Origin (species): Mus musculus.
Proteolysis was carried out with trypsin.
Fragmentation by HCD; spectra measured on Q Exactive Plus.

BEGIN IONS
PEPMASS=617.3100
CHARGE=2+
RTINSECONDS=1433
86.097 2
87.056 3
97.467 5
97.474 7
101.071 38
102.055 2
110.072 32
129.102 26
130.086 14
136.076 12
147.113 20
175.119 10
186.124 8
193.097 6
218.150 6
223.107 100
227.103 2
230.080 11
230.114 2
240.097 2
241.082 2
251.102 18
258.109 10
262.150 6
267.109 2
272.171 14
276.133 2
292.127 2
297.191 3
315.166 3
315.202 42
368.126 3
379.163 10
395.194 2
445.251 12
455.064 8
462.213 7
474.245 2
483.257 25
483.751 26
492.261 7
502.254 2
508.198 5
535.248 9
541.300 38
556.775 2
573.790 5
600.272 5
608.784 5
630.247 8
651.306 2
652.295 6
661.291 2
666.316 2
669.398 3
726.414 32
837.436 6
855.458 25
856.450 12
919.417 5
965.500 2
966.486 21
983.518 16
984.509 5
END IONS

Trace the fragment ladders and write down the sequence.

Neutral precursor mass: 1232.605 Da, from m/z 617.3100 at charge 2+.

In the y series, reading runs from the C-terminus and begins at water plus a proton (19.018):
y1 147.113: +128.095 = K
y2 218.150: +71.037 = A
y3 315.202: +97.052 = P
y5 541.300: +226.098 = a gap consistent with E + P
y6 669.398: +128.098 = K
y7 726.414: +57.016 = G
y8 855.458: +129.044 = E
y9 983.518: +128.060 = Q
Between the last y ion and the whole peptide (MH+): 250.09 = a gap consistent with S + Y

b fragments, read from the N-terminus, starting with one proton (1.007):
b2 251.102: +250.095 = a gap consistent with S + Y
b3 379.163: +128.061 = Q
b4 508.198: +129.035 = E
b 919.417: +411.219 = a gap (residues unknown)
Going from the last b ion to the whole peptide (MH+ minus water): 296.19 = a gap (residues unknown)

From these steps alone: [250.095 Da]QEGK[226.098 Da]PAK.

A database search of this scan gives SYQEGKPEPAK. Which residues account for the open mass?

SY weighs 250.095, for the gap of 250.095.
PE weighs 226.095, for the gap of 226.098.
The peptide's calculated mass is 1232.604 Da.

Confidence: near certain
Labelled peaks: [(147.113, "y1+"), (218.150, "y2+"), (315.202, "y3+"), (541.300, "y5+"), (669.398, "y6+"), (726.414, "y7+"), (855.458, "y8+"), (983.518, "y9+"), (492.261, "y9++"), (573.790, "y10++"), (251.102, "b2+"), (379.163, "b3+"), (508.198, "b4+"), (919.417, "b8+"), (129.102, "y1-H2O+"), (130.086, "y1-NH3+"), (297.191, "y3-H2O+"), (262.150, "y5-H2O++"), (965.500, "y9-H2O+"), (966.486, "y9-NH3+"), (483.257, "y9-H2O++"), (483.751, "y9-NH3++"), (535.248, "b10-H2O++"), (223.107, "a2+"), (186.124, "int. GK"), (227.103, "int. PE"), (230.114, "int. QE-CO"), (240.097, "int. QE-H2O"), (258.109, "int. QE"), (292.127, "int. YQ"), (315.166, "int. EGK"), (395.194, "int. PEPA"), (101.071, "Imm-Q"), (102.055, "Imm-E"), (136.076, "Imm-Y")]